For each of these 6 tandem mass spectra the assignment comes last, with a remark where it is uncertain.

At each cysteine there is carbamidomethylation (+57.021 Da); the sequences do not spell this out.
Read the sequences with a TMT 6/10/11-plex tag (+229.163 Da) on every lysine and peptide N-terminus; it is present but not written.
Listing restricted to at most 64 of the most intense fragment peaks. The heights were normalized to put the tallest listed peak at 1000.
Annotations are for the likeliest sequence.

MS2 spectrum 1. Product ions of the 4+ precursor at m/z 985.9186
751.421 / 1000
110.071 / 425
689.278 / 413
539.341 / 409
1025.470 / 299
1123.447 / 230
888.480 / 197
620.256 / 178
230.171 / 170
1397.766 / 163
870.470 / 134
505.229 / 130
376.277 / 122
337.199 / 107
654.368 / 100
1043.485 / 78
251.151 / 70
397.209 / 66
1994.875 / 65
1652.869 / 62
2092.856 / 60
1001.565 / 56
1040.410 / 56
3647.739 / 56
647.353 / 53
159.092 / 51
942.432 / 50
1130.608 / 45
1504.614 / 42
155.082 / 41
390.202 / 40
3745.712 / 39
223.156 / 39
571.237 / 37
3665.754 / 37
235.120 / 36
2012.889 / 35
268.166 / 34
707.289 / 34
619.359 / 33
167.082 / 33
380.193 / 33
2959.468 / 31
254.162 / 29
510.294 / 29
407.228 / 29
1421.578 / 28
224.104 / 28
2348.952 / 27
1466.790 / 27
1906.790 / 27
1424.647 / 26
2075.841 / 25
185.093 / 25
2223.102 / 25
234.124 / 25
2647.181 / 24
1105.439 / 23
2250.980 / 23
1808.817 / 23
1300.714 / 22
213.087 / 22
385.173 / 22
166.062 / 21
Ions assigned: imm H at 110.071; int PG at 155.082; imm W at 159.092; int PS-H2O at 167.082; int PS at 185.093; int PD at 213.087; int LH-CO at 223.156; intact tag at 230.171; int HP at 235.120; int LH at 251.151; int PR at 254.162; int PGL at 268.166; y1+ at 376.277; int ELH at 380.193; int PSAE at 385.173; b1+ at 390.202; int PGLE at 397.209; b2+ at 505.229; int PGLEL at 510.294; y2+ at 539.341; b7++ at 571.237; b3+ at 620.256; int PGLELH at 647.353; y3+ at 654.368; b4-H3PO4+ at 689.278; y4+ at 751.421; y5-H2O+ at 870.470; y5+ at 888.480; b6-H3PO4+ at 942.432; y6+ at 1001.565; b6+ at 1040.410; b7-H3PO4+ at 1043.485; b7-H2O+ at 1123.447; y7+ at 1130.608; y9+ at 1300.714; y10+ at 1397.766; b10-H3PO4+ at 1421.578; y11-H3PO4+ at 1466.790; y12-H3PO4+ at 1652.869; b15-H3PO4+ at 1906.790; b17-H3PO4+ at 2092.856; y18-H3PO4+ at 2223.102
Top hit: CDDS[+79.9663]PRTPS[+79.9663]NTPSAEADWS[+79.9663]PGLELHPDYK, about even; alternatively CDDS[+79.9663]PRTPSNT[+79.9663]PSAEADWS[+79.9663]PGLELHPDYK, about even; alternatively CDDS[+79.9663]PRT[+79.9663]PSNTPSAEADWS[+79.9663]PGLELHPDYK, less likely
These differ only in where the modification sits.

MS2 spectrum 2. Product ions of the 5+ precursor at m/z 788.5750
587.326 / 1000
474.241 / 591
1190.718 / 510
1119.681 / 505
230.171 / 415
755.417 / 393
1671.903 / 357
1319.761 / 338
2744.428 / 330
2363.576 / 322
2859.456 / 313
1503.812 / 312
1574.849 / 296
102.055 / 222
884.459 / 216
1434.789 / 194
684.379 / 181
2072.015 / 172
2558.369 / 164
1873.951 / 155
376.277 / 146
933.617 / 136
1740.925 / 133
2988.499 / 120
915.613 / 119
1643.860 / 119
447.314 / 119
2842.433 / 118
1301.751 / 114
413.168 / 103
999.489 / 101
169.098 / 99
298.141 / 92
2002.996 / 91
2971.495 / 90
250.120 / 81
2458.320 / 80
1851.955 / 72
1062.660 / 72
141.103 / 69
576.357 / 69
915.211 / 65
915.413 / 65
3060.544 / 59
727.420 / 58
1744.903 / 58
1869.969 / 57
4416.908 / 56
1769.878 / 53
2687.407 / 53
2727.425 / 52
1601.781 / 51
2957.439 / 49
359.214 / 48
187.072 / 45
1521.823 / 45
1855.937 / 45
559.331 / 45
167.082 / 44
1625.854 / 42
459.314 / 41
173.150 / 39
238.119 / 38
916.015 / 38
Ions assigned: imm E at 102.055; int PA-CO at 141.103; int PA at 169.098; int GE at 187.072; intact tag at 230.171; int PAE at 298.141; b1+ at 359.214; y1+ at 376.277; int PAEN[+0.9840] at 413.168; y2+ at 447.314; int KT at 459.314; b2+ at 474.241; a3+ at 559.331; y3+ at 576.357; b3+ at 587.326; b4+ at 684.379; a5+ at 727.420; b5+ at 755.417; b6+ at 884.459; y4-H2O+ at 915.613; y4+ at 933.617; b7+ at 999.489; y5+ at 1062.660; y6+ at 1119.681; y7+ at 1190.718; y8-H2O+ at 1301.751; y8+ at 1319.761; y9+ at 1434.789; y10-H3PO4+ at 1503.812; y11-H3PO4+ at 1574.849; y10+ at 1601.781; b11-H3PO4+ at 1625.854; y12-H3PO4+ at 1671.903; y12+ at 1769.878; b13-H3PO4+ at 1855.937; b15-H3PO4+ at 2072.015; y21-H3PO4+ at 2957.439
Top hit: EDLPAEN[+0.9840]GET[+79.9663]KTEESPAS[+79.9663]DEAGEKEAK, highly likely
Mass error: -0.8 ppm; Backbone bonds with an ion: 18 of 26

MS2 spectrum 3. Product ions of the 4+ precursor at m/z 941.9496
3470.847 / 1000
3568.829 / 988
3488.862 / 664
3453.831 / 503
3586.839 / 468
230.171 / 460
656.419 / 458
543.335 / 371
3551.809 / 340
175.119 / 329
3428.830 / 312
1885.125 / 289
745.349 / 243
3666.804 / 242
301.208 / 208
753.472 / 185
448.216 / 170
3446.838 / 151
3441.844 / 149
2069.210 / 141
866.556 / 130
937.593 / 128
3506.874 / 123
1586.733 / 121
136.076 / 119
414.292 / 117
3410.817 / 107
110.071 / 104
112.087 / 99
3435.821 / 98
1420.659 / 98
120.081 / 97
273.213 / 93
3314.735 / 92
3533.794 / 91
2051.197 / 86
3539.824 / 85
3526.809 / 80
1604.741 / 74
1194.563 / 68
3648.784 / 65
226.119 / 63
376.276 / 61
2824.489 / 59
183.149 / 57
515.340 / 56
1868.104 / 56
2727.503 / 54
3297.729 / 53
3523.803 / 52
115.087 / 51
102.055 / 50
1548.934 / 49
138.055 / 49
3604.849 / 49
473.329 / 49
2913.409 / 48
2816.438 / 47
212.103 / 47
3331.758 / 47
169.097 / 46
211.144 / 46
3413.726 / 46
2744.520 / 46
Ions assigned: imm E at 102.055; imm H at 110.071; imm R-NH3 at 112.087; y1+ at 175.119; intact tag at 230.171; a1+ at 273.213; b1+ at 301.208; b2+ at 414.292; y4+ at 448.216; a3+ at 515.340; b3+ at 543.335; b4+ at 656.419; y7+ at 745.349; b5+ at 753.472; b6+ at 866.556; b7+ at 937.593; y11-H3PO4+ at 1194.563; y13-H3PO4+ at 1420.659; b13+ at 1548.934; b16-H3PO4+ at 1885.125
Top hit: ALELPLAASSIPRPRT[+79.9663]PS[+79.9663]PESHRS[+79.9663]PAEGSER, less likely; alternatively ALELPLAAS[+79.9663]SIPRPRT[+79.9663]PSPESHRS[+79.9663]PAEGSER, less likely; alternatively ALELPLAAS[+79.9663]SIPRPRTPS[+79.9663]PESHRS[+79.9663]PAEGSER, less likely; alternatively ALELPLAASSIPRPRT[+79.9663]PS[+79.9663]PES[+79.9663]HRSPAEGSER, less likely
These differ only in where the modification sits.

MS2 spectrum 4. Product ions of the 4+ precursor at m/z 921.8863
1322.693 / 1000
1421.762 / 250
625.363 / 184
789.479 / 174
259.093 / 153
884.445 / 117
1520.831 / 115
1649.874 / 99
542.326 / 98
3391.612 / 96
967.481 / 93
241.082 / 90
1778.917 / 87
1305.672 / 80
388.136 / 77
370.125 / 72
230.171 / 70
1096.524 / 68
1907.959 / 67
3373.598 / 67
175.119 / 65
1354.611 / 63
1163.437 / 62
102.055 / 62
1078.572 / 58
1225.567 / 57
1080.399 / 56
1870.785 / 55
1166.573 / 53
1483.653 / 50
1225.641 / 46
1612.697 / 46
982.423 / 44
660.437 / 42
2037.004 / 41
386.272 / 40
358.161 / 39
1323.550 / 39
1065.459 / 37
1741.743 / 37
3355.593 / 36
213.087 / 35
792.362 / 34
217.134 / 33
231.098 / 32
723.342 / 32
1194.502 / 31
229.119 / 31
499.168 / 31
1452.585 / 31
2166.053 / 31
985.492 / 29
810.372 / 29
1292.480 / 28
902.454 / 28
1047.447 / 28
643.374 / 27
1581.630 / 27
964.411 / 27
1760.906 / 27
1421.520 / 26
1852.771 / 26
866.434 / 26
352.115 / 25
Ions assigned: imm E at 102.055; y1+ at 175.119; int EV at 229.119; intact tag at 230.171; int EE-CO at 231.098; int EE-H2O at 241.082; int EE at 259.093; int EEV at 358.161; int EEE-H2O at 370.125; b1+ at 386.272; int EEE at 388.136; b3-H3PO4+ at 542.326; b4-H3PO4+ at 643.374; y3+ at 660.437; b4-H2O+ at 723.342; y4+ at 789.479; b5-H3PO4+ at 810.372; b7-H3PO4+ at 982.423; y7+ at 1078.572; b7+ at 1080.399; b8-H3PO4+ at 1163.437; y8+ at 1225.641; b9-H3PO4+ at 1292.480; y9-NH3+ at 1305.672; y9+ at 1322.693; b10-H3PO4+ at 1421.520; y10+ at 1421.762; y11+ at 1520.831; y12+ at 1649.874; y13-H2O+ at 1760.906; y13+ at 1778.917; y14+ at 1907.959; y15+ at 2037.004; y16+ at 2166.053
Top hit: RS[+79.9663]STS[+79.9663]GDT[+79.9663]EEEEEEEVVPFSSDEQKR, about even; alternatively RSS[+79.9663]TS[+79.9663]GDT[+79.9663]EEEEEEEVVPFSSDEQKR, about even; alternatively RSST[+79.9663]S[+79.9663]GDT[+79.9663]EEEEEEEVVPFSSDEQKR, less likely
These differ only in where the modification sits.

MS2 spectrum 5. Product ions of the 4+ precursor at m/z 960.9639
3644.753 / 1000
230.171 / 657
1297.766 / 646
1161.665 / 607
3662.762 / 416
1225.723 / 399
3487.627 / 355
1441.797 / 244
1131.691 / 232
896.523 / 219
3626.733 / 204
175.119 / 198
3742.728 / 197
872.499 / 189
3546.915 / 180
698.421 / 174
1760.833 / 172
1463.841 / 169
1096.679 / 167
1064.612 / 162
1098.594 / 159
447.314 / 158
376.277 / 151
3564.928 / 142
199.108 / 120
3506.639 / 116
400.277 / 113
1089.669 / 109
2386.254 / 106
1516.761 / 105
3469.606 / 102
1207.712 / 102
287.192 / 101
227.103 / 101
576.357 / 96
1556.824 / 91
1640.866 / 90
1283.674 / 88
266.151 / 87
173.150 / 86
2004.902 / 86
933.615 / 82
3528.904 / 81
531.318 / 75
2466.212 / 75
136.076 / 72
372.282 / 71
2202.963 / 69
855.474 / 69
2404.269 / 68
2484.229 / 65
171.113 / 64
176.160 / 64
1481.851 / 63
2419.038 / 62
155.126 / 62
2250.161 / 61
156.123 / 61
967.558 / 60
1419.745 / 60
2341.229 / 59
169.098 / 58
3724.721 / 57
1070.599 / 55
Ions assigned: y1+ at 175.119; intact tag at 230.171; int PPA at 266.151; y6+ at 698.421; y8+ at 896.523; y9+ at 967.558; y10+ at 1064.612; b6+ at 1131.691; y11+ at 1161.665; b8-H3PO4+ at 1297.766; b10-H3PO4+ at 1481.851; b28-NH3++ at 1760.833
Top hit: EKSATRPS[+79.9663]PSPERS[+79.9663]S[+79.9663]TGPEPPAPTPLLAER, less likely; alternatively EKSATRPSPS[+79.9663]PERS[+79.9663]S[+79.9663]TGPEPPAPTPLLAER, less likely; alternatively EKSATRPS[+79.9663]PSPERS[+79.9663]ST[+79.9663]GPEPPAPTPLLAER, less likely; alternatively EKSATRPS[+79.9663]PS[+79.9663]PERS[+79.9663]STGPEPPAPTPLLAER, less likely
These differ only in where the modification sits.

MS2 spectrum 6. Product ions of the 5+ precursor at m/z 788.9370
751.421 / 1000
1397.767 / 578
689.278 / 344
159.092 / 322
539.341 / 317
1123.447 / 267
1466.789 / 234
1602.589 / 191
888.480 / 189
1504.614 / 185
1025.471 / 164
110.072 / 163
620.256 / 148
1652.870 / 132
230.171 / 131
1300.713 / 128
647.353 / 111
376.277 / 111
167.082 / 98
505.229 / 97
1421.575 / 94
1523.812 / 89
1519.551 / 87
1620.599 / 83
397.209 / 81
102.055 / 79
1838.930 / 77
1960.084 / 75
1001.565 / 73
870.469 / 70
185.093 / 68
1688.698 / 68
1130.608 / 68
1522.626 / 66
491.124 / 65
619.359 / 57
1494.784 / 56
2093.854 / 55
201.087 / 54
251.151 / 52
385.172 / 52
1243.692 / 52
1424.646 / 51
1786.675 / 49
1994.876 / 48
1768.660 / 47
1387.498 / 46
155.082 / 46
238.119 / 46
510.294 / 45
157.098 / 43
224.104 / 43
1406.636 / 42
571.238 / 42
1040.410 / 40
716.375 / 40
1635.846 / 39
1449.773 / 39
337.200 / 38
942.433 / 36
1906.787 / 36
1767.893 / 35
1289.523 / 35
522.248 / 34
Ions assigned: imm E at 102.055; imm H at 110.072; int PG at 155.082; int PS-CO at 157.098; imm W at 159.092; int PS-H2O at 167.082; int PS at 185.093; int AE at 201.087; intact tag at 230.171; int LH at 251.151; y1+ at 376.277; int PSAE at 385.172; int PGLE at 397.209; b2+ at 505.229; int PGLEL at 510.294; y2+ at 539.341; int PSAEAD at 571.238; b3+ at 620.256; int PGLELH at 647.353; b4-H3PO4+ at 689.278; y4+ at 751.421; y5-H2O+ at 870.469; y5+ at 888.480; b6-H3PO4+ at 942.433; y6+ at 1001.565; b6+ at 1040.410; b7-H3PO4+ at 1123.447; y7+ at 1130.608; y8+ at 1243.692; y9+ at 1300.713; b9-H2O+ at 1387.498; y10+ at 1397.767; b10-H3PO4+ at 1421.575; y11-H3PO4+ at 1466.789; b10+ at 1519.551; b11-H3PO4+ at 1522.626; b11-H2O+ at 1602.589; b11+ at 1620.599; y12-H3PO4+ at 1652.870; y13-H3PO4+ at 1767.893; b13-H2O+ at 1786.675; y14-H3PO4+ at 1838.930; b15-H3PO4+ at 1906.787
Top hit: CDDS[+79.9663]PRT[+79.9663]PSNTPSAEADWS[+79.9663]PGLELHPDYK, more likely than not; alternatively CDDS[+79.9663]PRTPS[+79.9663]NTPSAEADWS[+79.9663]PGLELHPDYK, less likely
These differ only in where the modification sits.

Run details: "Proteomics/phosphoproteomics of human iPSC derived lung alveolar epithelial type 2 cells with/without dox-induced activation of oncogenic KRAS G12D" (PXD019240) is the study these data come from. The sample originates from Homo sapiens. Protease used: trypsin. Instrument for these spectra: Q Exactive HF-X. Fragment peaks have been charge-reduced to 1+ wherever their charge could be determined.